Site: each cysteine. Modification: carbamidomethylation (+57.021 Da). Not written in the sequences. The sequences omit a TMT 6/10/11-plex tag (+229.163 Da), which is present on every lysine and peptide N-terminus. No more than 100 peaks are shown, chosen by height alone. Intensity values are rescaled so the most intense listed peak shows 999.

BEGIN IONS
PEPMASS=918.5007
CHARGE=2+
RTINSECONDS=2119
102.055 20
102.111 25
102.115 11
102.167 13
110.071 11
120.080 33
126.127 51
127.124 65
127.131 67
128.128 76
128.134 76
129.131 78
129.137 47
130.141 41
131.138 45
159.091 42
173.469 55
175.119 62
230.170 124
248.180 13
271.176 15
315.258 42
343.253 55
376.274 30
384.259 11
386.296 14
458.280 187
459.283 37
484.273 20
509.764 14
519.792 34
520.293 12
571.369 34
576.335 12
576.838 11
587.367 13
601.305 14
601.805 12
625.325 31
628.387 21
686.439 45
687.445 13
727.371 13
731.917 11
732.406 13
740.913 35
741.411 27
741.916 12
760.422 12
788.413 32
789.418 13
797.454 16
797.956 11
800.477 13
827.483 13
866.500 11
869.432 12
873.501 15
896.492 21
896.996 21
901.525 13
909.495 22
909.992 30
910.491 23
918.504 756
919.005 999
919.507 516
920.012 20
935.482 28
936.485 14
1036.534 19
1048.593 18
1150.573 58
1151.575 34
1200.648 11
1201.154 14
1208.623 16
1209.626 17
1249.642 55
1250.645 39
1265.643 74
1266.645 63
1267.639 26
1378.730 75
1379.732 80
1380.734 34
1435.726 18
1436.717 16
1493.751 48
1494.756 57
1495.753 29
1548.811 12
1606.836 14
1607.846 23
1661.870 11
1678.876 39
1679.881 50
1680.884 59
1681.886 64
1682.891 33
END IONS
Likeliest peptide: LDIGCFTNVWILR
Assignment confidence: firm
Modifications: only the fixed ones
Theoretical neutral mass: 1834.9967 Da
Precursor error: -5.3 ppm
Intensity explained: 83%
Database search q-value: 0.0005
Protein: Putative mitochondrial 40s ribosomal protein (CTHT_0014780, G0S1T8)
Species: Chaetomium thermophilum
Identified fragments:
* 175.119 = y1
* 587.367 = y4
* 686.439 = y5
* 800.477 = y6
* 901.525 = y7
* 1048.593 = y8
* 1208.623 = y9
* 1265.643 = y10
* 1378.730 = y11
* 1493.751 = y12
* 343.253 = b1
* 458.280 = b2
* 571.369 = b3
* 628.387 = b4
* 788.413 = b5
* 935.482 = b6
* 1036.534 = b7
* 1150.573 = b8
* 1249.642 = b9
* 1435.726 = b10
* 1548.811 = b11
* 1661.870 = b12
* 271.176 = y2-NH3
* 384.259 = y3-NH3
* 315.258 = a1
* 760.422 = a5
* 909.495 = parent-H2O++
* 909.992 = parent-NH3++
* 918.504 = parent++
* 120.080 = imm F
* 159.091 = imm W
* 230.170 = intact tag
* 126.127 = reporter
* 127.124 = reporter
* 127.131 = reporter
* 128.128 = reporter
* 128.134 = reporter
* 129.131 = reporter
* 129.137 = reporter
* 130.141 = reporter
* 131.138 = reporter
* 459.283 = b2 M+1
* 687.445 = y5 M+1
* 789.418 = b5 M+1
* 910.491 = parent-NH3++ M+1
* 919.005 = parent++ M+1
* 919.507 = parent++ M+2
* 920.012 = parent++ M+3
* 936.485 = b6 M+1
* 1151.575 = b8 M+1
* 1209.626 = y9 M+1
* 1250.645 = b9 M+1
* 1266.645 = y10 M+1
* 1267.639 = y10 M+2
* 1379.732 = y11 M+1
* 1380.734 = y11 M+2
* 1494.756 = y12 M+1
* 1495.753 = y12 M+2

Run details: The biological source of the sample is Thermochaetoides thermophila. Recorded for this sample: strain: CGMCC 3.17990; material: mycelium; medium: CCM medium; time: 3 days growth; temperature: 30, 50 and 55 °C mixed in one TMT set; fraction: 16. The peptides result from digestion with trypsin. Instrument: Q Exactive Plus; fragmentation: HCD.